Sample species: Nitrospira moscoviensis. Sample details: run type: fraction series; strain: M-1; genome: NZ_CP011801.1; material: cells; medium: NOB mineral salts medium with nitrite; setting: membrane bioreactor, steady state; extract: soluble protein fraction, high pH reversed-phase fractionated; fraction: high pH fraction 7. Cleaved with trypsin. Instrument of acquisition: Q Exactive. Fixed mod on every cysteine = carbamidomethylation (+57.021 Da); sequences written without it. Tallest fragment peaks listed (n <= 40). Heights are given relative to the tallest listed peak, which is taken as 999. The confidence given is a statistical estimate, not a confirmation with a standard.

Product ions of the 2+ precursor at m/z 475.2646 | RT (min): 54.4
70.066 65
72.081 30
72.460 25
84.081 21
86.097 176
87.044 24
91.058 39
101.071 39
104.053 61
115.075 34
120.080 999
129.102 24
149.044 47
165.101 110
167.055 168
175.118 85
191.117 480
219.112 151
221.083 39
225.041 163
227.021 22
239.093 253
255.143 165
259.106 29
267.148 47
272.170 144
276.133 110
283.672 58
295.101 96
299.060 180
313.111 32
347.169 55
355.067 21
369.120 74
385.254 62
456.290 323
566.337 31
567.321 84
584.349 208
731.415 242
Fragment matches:
m/z 175.118: y1 +R
m/z 272.170: y2 +P
m/z 385.254: y3 +L
m/z 456.290: y4 +A
m/z 584.349: y5 +Q
m/z 731.415: y6 +F
m/z 219.112: b2 +AF
m/z 255.143: y2-NH3
m/z 567.321: y5-NH3
m/z 191.117: a2
m/z 276.133: FQ internal
m/z 347.169: FQA internal
m/z 70.066: Imm-P
m/z 86.097: Imm-L/I
m/z 101.071: Imm-Q
m/z 120.080: Imm-F
Candidate sequences:
1) AFFQALPR (99%)
Modified residues: none | Elemental formula: C46H68N12O10 | Precursor mass error: -3.7 ppm